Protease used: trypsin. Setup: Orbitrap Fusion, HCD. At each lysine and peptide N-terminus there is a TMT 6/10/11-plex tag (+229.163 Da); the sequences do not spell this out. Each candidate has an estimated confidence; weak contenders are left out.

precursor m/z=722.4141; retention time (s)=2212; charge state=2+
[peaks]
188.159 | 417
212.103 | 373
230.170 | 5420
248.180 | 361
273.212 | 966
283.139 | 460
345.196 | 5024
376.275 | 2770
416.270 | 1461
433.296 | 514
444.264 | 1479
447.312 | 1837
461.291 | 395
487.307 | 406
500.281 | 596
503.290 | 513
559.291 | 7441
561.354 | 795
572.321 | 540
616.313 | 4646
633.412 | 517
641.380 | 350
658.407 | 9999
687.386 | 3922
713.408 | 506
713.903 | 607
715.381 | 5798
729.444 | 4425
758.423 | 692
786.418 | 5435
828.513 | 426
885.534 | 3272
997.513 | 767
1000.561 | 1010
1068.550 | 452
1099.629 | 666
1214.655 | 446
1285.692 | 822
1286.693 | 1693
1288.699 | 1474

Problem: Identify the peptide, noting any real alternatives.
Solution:
1. DVDGVAPNAK | almost certain, 99%

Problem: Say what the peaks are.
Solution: {"376.275": "y(1)", "447.312": "y(2)", "561.354": "y(3)", "658.407": "y(4)", "729.444": "y(5)", "828.513": "y(6)", "885.534": "y(7)", "1000.561": "y(8)", "1099.629": "y(9)", "345.196": "b(1)", "444.264": "b(2)", "559.291": "b(3)", "616.313": "b(4)", "715.381": "b(5)", "786.418": "b(6)", "997.513": "b(8)", "1068.550": "b(9)", "641.380": "y(4)-NH3", "416.270": "a(2)", "687.386": "a(5)", "758.423": "a(6)", "713.408": "parent-H2O++", "713.903": "parent-NH3++", "212.103": "int PN", "283.139": "int APN", "230.170": "intact tag"}